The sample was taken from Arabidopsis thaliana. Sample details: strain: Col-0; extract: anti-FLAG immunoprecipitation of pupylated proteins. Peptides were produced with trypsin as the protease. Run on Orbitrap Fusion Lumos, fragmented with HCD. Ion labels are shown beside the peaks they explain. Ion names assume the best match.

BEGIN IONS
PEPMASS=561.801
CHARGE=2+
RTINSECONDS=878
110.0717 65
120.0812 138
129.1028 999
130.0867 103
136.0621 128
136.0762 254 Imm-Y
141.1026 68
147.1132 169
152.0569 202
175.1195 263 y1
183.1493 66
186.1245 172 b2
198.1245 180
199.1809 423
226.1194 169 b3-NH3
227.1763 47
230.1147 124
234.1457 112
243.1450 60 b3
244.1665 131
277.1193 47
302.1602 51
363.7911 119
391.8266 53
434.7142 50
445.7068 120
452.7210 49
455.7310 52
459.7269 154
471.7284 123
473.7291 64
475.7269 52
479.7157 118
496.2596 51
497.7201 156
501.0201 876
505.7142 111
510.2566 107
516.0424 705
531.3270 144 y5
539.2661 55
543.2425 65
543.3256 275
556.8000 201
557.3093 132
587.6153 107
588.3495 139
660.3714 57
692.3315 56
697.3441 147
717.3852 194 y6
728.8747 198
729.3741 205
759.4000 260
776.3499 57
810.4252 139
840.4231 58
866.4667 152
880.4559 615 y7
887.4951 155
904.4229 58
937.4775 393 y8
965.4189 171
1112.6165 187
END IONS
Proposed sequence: GKGYE[Carbamidomethyl]GVVTR, 55%; alternatively other, 45%